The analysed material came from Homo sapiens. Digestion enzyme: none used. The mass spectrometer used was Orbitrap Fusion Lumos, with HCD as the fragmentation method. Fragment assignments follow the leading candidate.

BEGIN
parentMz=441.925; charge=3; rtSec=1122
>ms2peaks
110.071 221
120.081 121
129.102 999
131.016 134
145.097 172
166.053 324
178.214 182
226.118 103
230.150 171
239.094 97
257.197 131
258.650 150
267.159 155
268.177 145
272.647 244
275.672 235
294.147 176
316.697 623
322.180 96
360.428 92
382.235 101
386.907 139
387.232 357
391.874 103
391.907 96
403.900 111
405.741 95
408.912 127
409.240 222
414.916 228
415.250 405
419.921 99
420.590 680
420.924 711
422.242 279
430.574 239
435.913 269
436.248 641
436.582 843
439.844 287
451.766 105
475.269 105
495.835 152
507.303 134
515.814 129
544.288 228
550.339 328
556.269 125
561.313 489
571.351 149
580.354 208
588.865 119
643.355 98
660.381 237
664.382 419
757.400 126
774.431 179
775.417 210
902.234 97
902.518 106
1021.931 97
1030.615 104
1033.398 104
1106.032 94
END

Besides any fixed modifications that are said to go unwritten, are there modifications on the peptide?
Yes, this peptide carries oxidation on M10.

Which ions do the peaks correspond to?
166.053  y1
294.147  y2
422.242  y3
550.339  y4
275.672  y4^2+
664.382  y5
561.313  b4
660.381  b5
774.431  b6
902.518  b7
451.766  b7^2+
1030.615  b8
515.814  b8^2+
230.150  y2-CH4SO
267.159  y4-NH3^2+
268.177  b2-NH3
415.250  b3-NH3
544.288  b4-NH3
272.647  b4-NH3^2+
643.355  b5-NH3
322.180  b5-NH3^2+
757.400  b6-NH3
507.303  b8-NH3^2+
571.351  b9-NH3^2+
420.590  p-CH4SO^3+
436.248  p-NH3^3+
257.197  internal KK
120.081  immonium F
420.924  p-CH4SO^3+ iso1
436.582  p-NH3^3+ iso1

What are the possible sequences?
KRFEVNKKKM(+15.99)
Confidence in the match: confident, 99%
Alternatives: none

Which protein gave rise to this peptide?
Zinc finger matrin-type protein 2 (ZMAT2, Q96NC0), residues 124 to 133.

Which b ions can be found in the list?
b4, b5, b6, b7 and b8.

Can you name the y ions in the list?
y1, y2, y3, y4 and y5.

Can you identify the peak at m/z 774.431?
Ion b6 is the peak at m/z 774.431: the first 6 residues (KRFEVN), charge 1+.